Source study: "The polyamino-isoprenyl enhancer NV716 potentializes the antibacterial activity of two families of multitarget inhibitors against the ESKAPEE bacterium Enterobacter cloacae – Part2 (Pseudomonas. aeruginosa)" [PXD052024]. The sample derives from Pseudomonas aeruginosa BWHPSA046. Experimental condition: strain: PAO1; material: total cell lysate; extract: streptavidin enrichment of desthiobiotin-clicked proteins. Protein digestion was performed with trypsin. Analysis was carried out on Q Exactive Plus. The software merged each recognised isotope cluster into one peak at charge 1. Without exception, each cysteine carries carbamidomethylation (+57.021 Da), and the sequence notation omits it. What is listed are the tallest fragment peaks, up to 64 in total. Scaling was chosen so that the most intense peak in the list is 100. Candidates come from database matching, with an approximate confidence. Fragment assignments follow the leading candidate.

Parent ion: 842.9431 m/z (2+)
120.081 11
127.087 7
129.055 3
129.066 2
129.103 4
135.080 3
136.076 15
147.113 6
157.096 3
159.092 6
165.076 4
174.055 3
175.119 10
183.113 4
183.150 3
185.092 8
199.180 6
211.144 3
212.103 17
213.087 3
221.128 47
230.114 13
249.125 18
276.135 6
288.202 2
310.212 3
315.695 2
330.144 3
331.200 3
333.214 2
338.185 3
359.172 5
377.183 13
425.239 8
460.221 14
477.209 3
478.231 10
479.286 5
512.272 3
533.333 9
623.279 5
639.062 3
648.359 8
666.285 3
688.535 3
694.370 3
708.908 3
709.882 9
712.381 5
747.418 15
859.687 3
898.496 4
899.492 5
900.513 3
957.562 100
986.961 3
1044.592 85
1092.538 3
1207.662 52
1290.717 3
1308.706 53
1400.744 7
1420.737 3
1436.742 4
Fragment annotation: 147.113 [y1 +K]; 333.214 [y3 +SV]; 533.333 [y5 +SL]; 648.359 [y6 +D]; 747.418 [y7 +V]; 957.562 [y9 +PI]; 479.286 [y9++]; 1044.592 [y10 +S]; 1207.662 [y11 +Y]; 1308.706 [y12 +T]; 249.125 [b2 +TF]; 377.183 [b3 +Q]; 478.231 [b4 +T]; 129.103 [y1-H2O]; 709.882 [y13-H2O++]; 359.172 [b3-H2O]; 460.221 [b4-H2O]; 623.279 [b5-H2O]; 221.128 [a2]; 157.096 [int SP-CO]; 183.150 [int PI-CO]; 185.092 [int SP]; 211.144 [int PI]; 212.103 [int QT-H2O]; 230.114 [int QT]; 276.135 [int FQ]; 310.212 [int PIV]; 425.239 [int PIVD]; 512.272 [int PIVDS]; 120.081 [imm(F)]; 136.076 [imm(Y)]
Best hit: TFQTYSPIVDSLSVK
ID confidence: 99%
Modified residues: none
Elemental formula: C77H121N17O25
Monoisotopic mass: 1683.8720 Da
Precursor error: -0.2 ppm
Cleavages seen: 10 of 14
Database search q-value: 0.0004
Protein match: Large ribosomal subunit protein bL19 (rplS, Q9HXQ2)
Residues: 74-88
Organism: Pseudomonas aeruginosa
Neutral mass: 1683.872 Da